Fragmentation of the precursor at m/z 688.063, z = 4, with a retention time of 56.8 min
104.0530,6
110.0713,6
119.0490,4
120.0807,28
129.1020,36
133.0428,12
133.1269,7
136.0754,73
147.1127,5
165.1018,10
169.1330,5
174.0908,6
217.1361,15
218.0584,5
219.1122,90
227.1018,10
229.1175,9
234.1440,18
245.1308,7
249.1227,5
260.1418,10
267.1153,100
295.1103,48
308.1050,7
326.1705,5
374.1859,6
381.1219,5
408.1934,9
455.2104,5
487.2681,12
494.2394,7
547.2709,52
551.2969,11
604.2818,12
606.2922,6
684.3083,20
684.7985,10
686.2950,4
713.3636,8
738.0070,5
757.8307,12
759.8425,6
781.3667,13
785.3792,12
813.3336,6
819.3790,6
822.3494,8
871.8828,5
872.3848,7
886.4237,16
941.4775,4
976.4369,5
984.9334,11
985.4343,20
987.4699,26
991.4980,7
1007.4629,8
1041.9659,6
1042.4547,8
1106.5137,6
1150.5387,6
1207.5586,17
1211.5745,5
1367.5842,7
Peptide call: YMIMKNPEVEFC(cam)GYTTTHPSESK
Match probability: 99%
PTMs: carbamidomethylation on C12
Theoretical neutral mass: 2748.2234 Da
Backbone bonds with an ion: 16 of 22
Measured neutral mass: 2748.223 Da
Residues the ladder does not order: Y1-M2, M4-K5, P7-E8, T17-H18, P19-E21
Marked peaks: y1 = 147.1127, y2 = 234.1440, y5 = 547.2709, y7 = 785.3792, y8 = 886.4237, y9 = 987.4699, y9++ = 494.2394, y10 = 1150.5387, y11 = 1207.5586, y11++ = 604.2818, y12 = 1367.5842, y13++ = 757.8307, y14++ = 822.3494, y15++ = 871.8828, y17++ = 984.9334, y18++ = 1041.9659, b2 = 295.1103, b3 = 408.1934, b6 = 781.3667, b8 = 1007.4629, y1-H2O = 129.1020, a2 = 267.1153, internal MI-CO = 217.1361, internal C(cam)G = 218.0584, internal PE = 227.1018, internal EV = 229.1175, internal MI = 245.1308, internal MK = 260.1418, internal FC(cam) = 308.1050, internal PEV = 326.1705, internal MKN = 374.1859, internal C(cam)GY = 381.1219, internal PEVE = 455.2104, internal IMKN = 487.2681, Imm-M = 104.0530, Imm-H = 110.0713, Imm-F = 120.0807, Imm-C(cam) = 133.0428, Imm-Y = 136.0754, y15++ isotope = 872.3848, y17++ isotope = 985.4343

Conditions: Sample origin: Homo sapiens. Conditions of this sample: extract: whole proteome; method: triplex SILAC (light/medium/heavy), basic reversed-phase fractionation, Q Exactive; silac mix: light lenalidomide 1 uM, medium lenalidomide 10 uM, heavy DMSO; fraction: 10. The proteins had been digested by trypsin. Fragmentation | HCD.